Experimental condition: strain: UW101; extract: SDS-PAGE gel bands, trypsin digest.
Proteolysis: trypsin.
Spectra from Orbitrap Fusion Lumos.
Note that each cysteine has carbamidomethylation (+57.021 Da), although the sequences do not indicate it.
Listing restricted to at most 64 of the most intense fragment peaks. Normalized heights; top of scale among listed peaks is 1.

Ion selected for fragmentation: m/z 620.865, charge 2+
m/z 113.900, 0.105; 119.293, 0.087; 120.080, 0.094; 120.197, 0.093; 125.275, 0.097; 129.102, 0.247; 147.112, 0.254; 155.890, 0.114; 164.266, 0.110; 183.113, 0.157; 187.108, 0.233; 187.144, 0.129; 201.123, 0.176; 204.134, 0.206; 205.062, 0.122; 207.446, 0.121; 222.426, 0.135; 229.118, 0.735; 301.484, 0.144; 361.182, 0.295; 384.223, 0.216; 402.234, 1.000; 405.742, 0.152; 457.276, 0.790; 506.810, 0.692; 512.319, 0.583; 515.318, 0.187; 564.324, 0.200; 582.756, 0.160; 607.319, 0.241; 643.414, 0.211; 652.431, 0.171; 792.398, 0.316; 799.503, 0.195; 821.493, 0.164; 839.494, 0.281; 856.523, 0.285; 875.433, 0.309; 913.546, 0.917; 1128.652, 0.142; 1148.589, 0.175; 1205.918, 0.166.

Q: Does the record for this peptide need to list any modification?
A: Yes. Modification(s): deamidation on N2.

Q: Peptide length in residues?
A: Length: 13 residues.

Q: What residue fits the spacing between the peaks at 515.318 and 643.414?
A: Between the peaks lies a gap of 128.096, matching lysine (K), for which the residue mass is 128.095.

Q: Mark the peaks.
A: y(1) = 147.11 | y(2) = 204.13 | y(4) = 402.23 | y(5) = 515.32 | y(6) = 643.41 | y(8) = 799.50 | y(9) = 856.52 | y(10) = 913.55 | y(10)²⁺ = 457.28 | y(11)²⁺ = 506.81 | y(12)²⁺ = 564.32 | b(2) = 229.12 | b(9) = 839.49 | y(1)-H2O = 129.10 | y(2)-NH3 = 187.11 | y(4)-H2O = 384.22 | b(9)-H2O = 821.49 | a(2) = 201.12

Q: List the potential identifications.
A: LN[Deamidated]VGGGVKIPTGK
Match confidence: 99%

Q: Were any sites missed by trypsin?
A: 1 found, after K8.

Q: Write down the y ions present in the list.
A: y1, y2, y4, y5, y6, y8, y9, y10, y11 and y12.

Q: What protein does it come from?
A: Transporter (Fjoh_5008, A5F9W0), residues 155 to 167.